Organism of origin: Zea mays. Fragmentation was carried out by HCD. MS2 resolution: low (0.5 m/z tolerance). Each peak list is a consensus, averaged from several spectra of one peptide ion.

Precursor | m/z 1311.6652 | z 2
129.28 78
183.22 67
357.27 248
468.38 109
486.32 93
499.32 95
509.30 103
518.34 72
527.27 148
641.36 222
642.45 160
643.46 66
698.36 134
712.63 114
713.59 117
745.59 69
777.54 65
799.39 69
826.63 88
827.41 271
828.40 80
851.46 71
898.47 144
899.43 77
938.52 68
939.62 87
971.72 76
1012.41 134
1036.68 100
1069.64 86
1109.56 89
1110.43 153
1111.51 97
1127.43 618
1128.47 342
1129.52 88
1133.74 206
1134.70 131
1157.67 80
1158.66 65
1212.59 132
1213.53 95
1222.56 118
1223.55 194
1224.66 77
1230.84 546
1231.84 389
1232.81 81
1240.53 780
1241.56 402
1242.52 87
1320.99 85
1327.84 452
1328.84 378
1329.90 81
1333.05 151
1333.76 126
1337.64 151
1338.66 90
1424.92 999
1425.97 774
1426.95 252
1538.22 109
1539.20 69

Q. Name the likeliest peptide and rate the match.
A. MESHNGEANDLPPPPPLIAGVEPLK
How sure: confident, 99%

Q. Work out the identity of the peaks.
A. y1-H2O = 129.28, y3 = 357.27, y4-H2O = 468.38, y4 = 486.32, y6 = 642.45, y6 M+1 = 643.46, y7 = 713.59, b14++ = 745.59, y8 = 826.63, y9 = 939.62, y10 = 1036.68, y21++ = 1069.64, y11 = 1133.74, y11 M+1 = 1134.70, y12 = 1230.84, y12 M+1 = 1231.84, y13 = 1327.84, y13 M+1 = 1328.84, y14 = 1424.92, y14 M+1 = 1425.97